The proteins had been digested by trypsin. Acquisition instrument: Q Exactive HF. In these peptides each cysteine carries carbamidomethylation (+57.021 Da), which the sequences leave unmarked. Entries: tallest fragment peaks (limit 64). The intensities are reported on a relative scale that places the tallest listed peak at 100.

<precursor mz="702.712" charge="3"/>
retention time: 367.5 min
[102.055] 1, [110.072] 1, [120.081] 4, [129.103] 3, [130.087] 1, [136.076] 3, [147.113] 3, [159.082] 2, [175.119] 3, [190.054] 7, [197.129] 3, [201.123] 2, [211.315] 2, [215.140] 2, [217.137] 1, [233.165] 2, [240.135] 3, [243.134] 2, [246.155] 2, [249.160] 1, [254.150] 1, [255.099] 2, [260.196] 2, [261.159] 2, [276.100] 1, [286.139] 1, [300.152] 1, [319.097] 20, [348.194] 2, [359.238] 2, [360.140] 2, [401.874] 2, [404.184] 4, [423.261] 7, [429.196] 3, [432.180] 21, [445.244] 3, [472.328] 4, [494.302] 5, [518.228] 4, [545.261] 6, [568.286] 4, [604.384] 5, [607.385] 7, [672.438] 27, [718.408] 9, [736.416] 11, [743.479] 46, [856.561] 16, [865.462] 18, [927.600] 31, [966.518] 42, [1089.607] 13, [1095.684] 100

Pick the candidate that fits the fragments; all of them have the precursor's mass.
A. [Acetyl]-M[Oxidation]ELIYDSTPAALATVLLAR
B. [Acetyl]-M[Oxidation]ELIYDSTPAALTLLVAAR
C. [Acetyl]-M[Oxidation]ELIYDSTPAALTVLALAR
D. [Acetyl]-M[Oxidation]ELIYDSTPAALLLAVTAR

A, which is [Acetyl]-M[Oxidation]ELIYDSTPAALATVLLAR. Count the b and y ions that match: 13 for A, 10 for B, 11 for C and 10 for D.

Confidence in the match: almost certain, 99%
What each peak is:
* 175.12 = y1
* 246.16 = y2
* 359.24 = y3
* 472.33 = y4
* 672.44 = y6
* 743.48 = y7
* 856.56 = y8
* 927.60 = y9
* 1095.68 = y11
* 190.05 = b1
* 319.10 = b2
* 432.18 = b3
* 545.26 = b4
* 255.10 = b2-CH4SO
* 404.18 = a3
* 201.12 = int. TV
* 215.14 = int. EL-CO
* 240.14 = int. PAA
* 243.13 = int. EL
* 286.14 = int. STP
* 102.06 = E immonium
* 136.08 = Y immonium